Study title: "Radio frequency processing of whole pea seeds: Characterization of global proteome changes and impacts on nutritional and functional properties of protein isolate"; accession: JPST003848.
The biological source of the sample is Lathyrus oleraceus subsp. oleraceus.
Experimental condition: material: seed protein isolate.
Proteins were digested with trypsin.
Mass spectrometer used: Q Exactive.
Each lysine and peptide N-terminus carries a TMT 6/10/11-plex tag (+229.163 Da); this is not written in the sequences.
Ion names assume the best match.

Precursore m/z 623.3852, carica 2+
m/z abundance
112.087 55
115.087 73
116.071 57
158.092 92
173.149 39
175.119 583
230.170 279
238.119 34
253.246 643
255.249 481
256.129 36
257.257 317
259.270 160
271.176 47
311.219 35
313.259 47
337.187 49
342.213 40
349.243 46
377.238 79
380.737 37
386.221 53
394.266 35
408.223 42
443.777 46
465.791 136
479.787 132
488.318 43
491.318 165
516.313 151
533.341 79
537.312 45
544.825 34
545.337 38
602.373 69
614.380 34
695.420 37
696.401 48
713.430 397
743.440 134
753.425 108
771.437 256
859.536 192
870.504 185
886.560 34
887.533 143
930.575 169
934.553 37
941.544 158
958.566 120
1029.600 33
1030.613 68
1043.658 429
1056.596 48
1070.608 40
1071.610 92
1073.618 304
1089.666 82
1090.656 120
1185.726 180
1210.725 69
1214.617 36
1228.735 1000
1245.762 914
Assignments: 175.119: y1, 713.430: y7, 377.238: b1, 533.341: b2, 887.533: b6, 958.566: b7, 479.787: b7(2+), 158.092: y1-NH3, 271.176: y2-NH3, 342.213: y3-NH3, 695.420: y7-H2O, 696.401: y7-NH3, 516.313: b2-NH3, 771.437: b5-NH3, 386.221: b5-NH3(2+), 870.504: b6-NH3, 941.544: b7-NH3, 349.243: a1, 859.536: a6, 930.575: a7, 614.380: p-H2O(2+), 1245.762: p, 238.119: int(PGT-H2O), 256.129: int(PGT), 112.087: Imm-R-NH3, 230.170: cleaved tag
Proposed peptide: FRPGTVALR, 98%
Modifications: only the fixed ones | Monoisotopic mass: 1244.7556 Da | Backbone bonds with an ion: 5 of 8 | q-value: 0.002 | Observed mass: 1244.756 Da | Order not fixed by the main ion series: P3-V6